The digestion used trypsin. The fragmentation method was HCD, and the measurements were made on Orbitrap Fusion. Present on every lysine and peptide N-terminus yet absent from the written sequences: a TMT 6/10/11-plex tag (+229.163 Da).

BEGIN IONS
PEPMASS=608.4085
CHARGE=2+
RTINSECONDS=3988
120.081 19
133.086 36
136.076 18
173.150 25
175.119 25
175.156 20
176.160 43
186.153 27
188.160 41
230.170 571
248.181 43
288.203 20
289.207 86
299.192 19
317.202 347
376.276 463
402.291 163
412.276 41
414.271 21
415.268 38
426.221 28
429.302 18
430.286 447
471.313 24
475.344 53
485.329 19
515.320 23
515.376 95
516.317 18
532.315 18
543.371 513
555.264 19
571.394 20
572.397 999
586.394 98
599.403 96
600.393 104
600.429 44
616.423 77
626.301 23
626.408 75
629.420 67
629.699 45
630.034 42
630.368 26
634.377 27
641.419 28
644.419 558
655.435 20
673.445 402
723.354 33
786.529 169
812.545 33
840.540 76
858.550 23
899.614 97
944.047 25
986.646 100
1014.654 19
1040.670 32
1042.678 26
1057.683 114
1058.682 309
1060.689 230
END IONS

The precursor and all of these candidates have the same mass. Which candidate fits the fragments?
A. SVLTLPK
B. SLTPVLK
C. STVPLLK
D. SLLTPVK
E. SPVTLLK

Option D. In terms of matched b and y ions, the counts are 4 for A, 6 for B, 4 for C, 11 for D and 4 for E.

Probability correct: 99%
Ions assigned: tag ion 230.170, a1 289.207, b1 317.202, y1 376.276, a2 402.291, b2-H2O 412.276, b2 430.286, y2 475.344, a3 515.376, b3 543.371, y3 572.397, p-H2O^2+ 599.403, a4 616.423, b4-H2O 626.408, b4 644.419, y4-H2O 655.435, y4 673.445, y5 786.529, a6 812.545, b6 840.540, y6 899.614